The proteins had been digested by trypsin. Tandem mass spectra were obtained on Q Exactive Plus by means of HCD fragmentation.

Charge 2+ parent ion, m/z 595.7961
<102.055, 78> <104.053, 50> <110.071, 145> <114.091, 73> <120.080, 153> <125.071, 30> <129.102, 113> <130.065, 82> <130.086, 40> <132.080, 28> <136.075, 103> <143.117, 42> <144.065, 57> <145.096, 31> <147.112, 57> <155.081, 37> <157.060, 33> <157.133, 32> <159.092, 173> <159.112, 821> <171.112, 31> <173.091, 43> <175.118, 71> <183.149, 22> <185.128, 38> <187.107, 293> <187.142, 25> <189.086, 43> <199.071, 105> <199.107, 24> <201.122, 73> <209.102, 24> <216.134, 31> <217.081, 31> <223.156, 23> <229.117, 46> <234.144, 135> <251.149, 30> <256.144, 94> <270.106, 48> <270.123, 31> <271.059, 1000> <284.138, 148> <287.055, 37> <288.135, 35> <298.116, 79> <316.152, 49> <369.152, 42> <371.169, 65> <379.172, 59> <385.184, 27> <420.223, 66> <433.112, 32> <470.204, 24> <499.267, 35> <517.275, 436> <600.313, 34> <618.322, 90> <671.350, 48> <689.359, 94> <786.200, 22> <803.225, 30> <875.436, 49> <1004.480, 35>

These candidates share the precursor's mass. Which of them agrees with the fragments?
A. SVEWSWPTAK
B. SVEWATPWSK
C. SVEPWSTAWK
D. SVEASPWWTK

(B)
Compare the matched b and y ions: 6 for A, 10 for B, 5 for C and 5 for D.

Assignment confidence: 99%
Peak annotations: 147.11 (y1 +K), 234.14 (y2 +S), 420.22 (y3 +W), 517.28 (y4 +P), 618.32 (y5 +T), 689.36 (y6 +A), 875.44 (y7 +W), 1004.48 (y8 +E), 187.11 (b2 +SV), 316.15 (b3 +E), 129.10 (y1-H2O), 130.09 (y1-NH3), 216.13 (y2-H2O), 499.27 (y4-H2O), 600.31 (y5-H2O), 671.35 (y6-H2O), 159.11 (a2), 145.10 (internal-AT-CO), 155.08 (internal-AT-H2O), 171.11 (internal-TP-CO), 173.09 (internal-AT), 199.11 (internal-TP), 201.12 (internal-VE-CO), 229.12 (internal-VE), 256.14 (internal-PW-CO), 284.14 (internal-PW), 371.17 (internal-PWS), 385.18 (internal-TPW), 102.06 (imm E), 159.09 (imm W)